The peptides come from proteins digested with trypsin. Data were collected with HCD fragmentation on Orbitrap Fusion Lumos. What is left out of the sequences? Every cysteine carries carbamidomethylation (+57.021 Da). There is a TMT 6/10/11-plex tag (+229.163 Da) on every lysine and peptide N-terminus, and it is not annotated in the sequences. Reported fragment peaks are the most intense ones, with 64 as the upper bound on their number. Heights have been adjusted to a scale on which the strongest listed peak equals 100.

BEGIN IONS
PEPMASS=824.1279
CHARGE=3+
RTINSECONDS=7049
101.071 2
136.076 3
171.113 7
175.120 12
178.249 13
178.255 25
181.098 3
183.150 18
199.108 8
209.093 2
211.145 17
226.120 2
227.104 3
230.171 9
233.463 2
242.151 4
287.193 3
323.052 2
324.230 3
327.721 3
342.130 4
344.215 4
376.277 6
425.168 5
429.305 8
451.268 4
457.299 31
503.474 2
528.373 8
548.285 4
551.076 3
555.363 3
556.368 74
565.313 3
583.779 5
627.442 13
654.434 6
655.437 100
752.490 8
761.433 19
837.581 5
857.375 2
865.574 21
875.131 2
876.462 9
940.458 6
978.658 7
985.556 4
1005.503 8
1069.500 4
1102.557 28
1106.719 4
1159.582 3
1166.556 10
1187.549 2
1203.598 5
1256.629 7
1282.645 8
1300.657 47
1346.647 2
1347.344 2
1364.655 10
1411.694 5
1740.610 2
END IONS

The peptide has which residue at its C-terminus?
Residue: arginine (R).

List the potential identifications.
GGLVVPILQPTPEDM(ox)LNYLR, 99%

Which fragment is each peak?
mz,ion
101.071,Q immonium
136.076,Y immonium
171.113,internal-GL
175.120,y1
181.098,internal-PT-H2O
183.150,internal-PI-CO
199.108,internal-PT
209.093,internal-PE-H2O
211.145,internal-PI
226.120,internal-QP
227.104,internal-PE
230.171,cleaved tag
242.151,internal-LQ
287.193,b1
324.230,internal-PIL
342.130,internal-PED
344.215,b2
429.305,a3
451.268,y3
457.299,b3
528.373,a4
548.285,y4-NH3
556.368,b4
565.313,y4
583.779,y9(2+)
627.442,a5
655.437,b5
752.490,b6
761.433,y6-CH4SO
837.581,a7
865.574,b7
876.462,y7-CH4SO
940.458,y7
978.658,b8
1005.503,y8-CH4SO
1069.500,y8
1102.557,y9-CH4SO
1106.719,b9
1166.556,y9
1203.598,y10-CH4SO
1300.657,y11-CH4SO
1346.647,y11-H2O
1364.655,y11

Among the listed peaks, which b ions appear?
b1, b2, b3, b4, b5, b6, b7, b8 and b9.

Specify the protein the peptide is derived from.
Chromosomal replication initiator DnaA domain protein (Dhaf_2996, B8FYU6), residues 144 to 163.

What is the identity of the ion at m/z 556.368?
mz=556.368; ion=b4; description=the first 4 residues (GGLV), charge 1+

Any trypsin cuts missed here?
No missed cleavages.